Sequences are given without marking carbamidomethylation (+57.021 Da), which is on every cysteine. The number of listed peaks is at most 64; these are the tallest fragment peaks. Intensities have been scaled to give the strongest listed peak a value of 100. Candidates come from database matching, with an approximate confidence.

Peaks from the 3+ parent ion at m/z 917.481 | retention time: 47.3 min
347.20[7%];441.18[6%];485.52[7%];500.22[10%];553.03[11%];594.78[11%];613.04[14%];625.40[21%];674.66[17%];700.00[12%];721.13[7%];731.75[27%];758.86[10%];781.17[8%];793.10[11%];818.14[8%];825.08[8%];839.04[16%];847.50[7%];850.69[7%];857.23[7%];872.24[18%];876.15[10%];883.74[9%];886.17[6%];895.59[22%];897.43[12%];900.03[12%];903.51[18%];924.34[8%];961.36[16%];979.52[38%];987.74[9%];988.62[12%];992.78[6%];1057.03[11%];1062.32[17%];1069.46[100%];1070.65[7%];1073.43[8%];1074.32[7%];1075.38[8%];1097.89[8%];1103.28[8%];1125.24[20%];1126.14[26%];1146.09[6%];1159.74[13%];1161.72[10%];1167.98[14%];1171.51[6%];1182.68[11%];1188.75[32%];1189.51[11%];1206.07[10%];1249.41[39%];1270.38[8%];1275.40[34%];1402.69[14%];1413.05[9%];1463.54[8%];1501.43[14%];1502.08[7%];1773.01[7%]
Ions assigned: 924.34 y7, 1249.41 y10 +PEV, 625.40 y10++, 674.66 y11++ +V, 731.75 y12++ +N, 781.17 y13++ +V, 839.04 y14++ +D, 895.59 y15++ +I, 987.74 y17++ +QG, 1069.46 y18++ +Y, 1126.14 y19++ +I, 1182.68 y20++ +I, 1275.40 y22++ +GE, 850.69 y22+++, 500.22 b5, 613.04 b6 +I, 961.36 b9 +YQG, 1402.69 b13, 1501.43 b14 +V, 1171.51 b11-H2O, 1270.38 b12-H2O
Call: VTGEIIYQGIDVNVPEVDVFEMRK (0.99)
Molecular formula: C123H196N30O39S; Intensity explained: 48%; Cleavages seen: 12 of 23; From protein: Phosphate ABC transporter ATP-binding protein (PhoT family) (C8U37_106145, A0A2T5IMF4); Location: 79-102; Organism: Trichococcus patagoniensis; Precursor neutral mass: 2749.421 Da; Stretches of unproven order: V1-T2, G3-E4, Q8-G9, P15-V17, D18-K24

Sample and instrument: Source organism: Trichococcus patagoniensis. Conditions of this sample: strain: DSM 18806T; material: cells; treatment: growth at 30 °C; extract: French press lysate, in-gel tryptic digest; fraction: gel slice c. Digestion of the proteins employed trypsin. Instrument: LTQ Orbitrap (fragmentation by CID). Fragment masses are of low resolution, good to about 0.5 m/z.